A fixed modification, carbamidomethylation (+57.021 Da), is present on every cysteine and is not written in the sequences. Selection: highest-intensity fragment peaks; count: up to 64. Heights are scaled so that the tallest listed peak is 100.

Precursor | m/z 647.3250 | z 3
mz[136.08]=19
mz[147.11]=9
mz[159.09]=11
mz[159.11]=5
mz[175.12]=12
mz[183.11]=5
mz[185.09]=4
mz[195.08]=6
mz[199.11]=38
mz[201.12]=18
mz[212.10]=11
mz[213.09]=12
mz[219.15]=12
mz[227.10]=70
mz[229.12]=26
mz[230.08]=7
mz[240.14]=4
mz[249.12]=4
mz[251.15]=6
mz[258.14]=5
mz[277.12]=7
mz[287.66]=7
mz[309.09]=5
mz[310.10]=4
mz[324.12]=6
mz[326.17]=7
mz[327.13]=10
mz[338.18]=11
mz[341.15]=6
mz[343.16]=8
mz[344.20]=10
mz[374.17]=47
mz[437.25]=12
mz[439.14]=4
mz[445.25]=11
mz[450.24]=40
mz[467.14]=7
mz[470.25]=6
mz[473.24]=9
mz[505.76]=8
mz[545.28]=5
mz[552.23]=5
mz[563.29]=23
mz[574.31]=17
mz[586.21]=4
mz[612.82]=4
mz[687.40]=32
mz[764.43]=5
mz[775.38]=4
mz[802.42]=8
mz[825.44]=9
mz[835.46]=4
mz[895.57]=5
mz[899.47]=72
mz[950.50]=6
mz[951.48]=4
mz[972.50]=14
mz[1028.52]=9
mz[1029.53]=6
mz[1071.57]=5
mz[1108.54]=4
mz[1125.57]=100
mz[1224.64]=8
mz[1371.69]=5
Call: IDNPEFVPEPDLHVYR
Certainty: near certain
Elemental formula: C89H130N22O27 | Mass error: +2.9 ppm | Bond coverage: 12 of 15 | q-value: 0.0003 | Protein match: Calreticulin (M513_04102, A0A085NG03) | Protein positions: 298-313 | Taxon: Trichuris suis | Precursor neutral mass: 1938.953 Da | Stretches of unproven order: I1-D2, P4-F6
Assignments:
m/z 175.12: y1 +R
m/z 338.18: y2 +Y
m/z 437.25: y3 +V
m/z 574.31: y4 +H
m/z 287.66: y4^2
m/z 687.40: y5 +L
m/z 344.20: y5^2
m/z 802.42: y6 +D
m/z 899.47: y7 +P
m/z 450.24: y7^2
m/z 1028.52: y8 +E
m/z 1125.57: y9 +P
m/z 563.29: y9^2
m/z 1224.64: y10 +V
m/z 612.82: y10^2
m/z 229.12: b2 +ID
m/z 343.16: b3 +N
m/z 505.76: y8-H2O^2
m/z 1108.54: y9-NH3
m/z 552.23: b5-NH3
m/z 201.12: a2
m/z 185.09: internal PD-CO
m/z 199.11: internal PE-CO
m/z 212.10: internal NP
m/z 213.09: internal PD
m/z 227.10: internal PE
m/z 230.08: internal DN
m/z 249.12: internal EF-CO
m/z 251.15: internal LH
m/z 277.12: internal EF
m/z 326.17: internal VPE
m/z 327.13: internal DNP
m/z 341.15: internal NPE
m/z 374.17: internal PEF
m/z 473.24: internal PEFV
m/z 136.08: immonium Y

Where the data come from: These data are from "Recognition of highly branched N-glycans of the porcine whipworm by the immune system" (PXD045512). Sampled organism(s): Trichuris suis. The peptides come from proteins digested with trypsin. MS instrument: Q Exactive.